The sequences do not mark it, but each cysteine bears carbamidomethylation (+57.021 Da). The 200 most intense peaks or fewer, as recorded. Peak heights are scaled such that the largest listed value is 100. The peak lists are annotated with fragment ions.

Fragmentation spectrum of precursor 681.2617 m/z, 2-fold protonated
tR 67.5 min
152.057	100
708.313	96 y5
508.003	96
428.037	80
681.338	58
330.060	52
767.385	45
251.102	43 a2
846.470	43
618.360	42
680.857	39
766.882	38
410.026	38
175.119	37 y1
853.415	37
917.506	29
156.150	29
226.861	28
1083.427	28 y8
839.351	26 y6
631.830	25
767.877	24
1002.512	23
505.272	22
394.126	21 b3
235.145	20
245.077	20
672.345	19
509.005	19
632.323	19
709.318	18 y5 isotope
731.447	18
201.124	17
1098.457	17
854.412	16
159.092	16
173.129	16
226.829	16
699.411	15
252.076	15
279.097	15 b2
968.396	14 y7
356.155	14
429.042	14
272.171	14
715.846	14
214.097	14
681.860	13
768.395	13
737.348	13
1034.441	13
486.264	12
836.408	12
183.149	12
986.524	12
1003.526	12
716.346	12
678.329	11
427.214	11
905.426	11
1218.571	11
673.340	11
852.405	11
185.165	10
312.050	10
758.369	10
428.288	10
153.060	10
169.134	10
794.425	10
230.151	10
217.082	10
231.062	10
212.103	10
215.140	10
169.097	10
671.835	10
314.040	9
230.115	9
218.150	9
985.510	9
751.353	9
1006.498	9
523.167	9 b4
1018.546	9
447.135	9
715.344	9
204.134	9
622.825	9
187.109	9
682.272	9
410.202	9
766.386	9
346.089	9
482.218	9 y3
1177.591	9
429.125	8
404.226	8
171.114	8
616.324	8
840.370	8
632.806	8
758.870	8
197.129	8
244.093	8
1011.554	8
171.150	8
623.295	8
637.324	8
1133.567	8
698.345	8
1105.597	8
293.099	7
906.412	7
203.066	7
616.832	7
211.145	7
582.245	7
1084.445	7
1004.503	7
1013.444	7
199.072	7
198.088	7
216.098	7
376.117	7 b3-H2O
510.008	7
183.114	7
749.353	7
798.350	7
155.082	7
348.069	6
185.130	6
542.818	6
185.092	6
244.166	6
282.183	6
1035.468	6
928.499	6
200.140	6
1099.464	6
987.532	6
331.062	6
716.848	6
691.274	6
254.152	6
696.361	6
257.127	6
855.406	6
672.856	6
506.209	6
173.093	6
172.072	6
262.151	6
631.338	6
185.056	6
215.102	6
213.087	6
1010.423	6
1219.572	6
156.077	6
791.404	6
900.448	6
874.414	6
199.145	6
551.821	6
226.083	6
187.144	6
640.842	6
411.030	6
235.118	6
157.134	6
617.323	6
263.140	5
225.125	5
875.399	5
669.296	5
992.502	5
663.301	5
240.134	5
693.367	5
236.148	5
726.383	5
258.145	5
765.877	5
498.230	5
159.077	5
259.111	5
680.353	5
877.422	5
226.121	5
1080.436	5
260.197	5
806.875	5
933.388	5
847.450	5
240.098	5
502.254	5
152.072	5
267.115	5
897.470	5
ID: DYDEMPECFR
How sure: 0.99
Lower-ranked matches: none found
Modifications: only the fixed ones; Theoretical neutral mass: 1360.5064 Da; Bonds covered: 6 of 9; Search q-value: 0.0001

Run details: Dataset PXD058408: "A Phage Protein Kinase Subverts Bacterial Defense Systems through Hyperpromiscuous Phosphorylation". Sample species: Escherichia coli. Experimental condition: material: cells. Protease: trypsin. Fragmentation was carried out by HCD.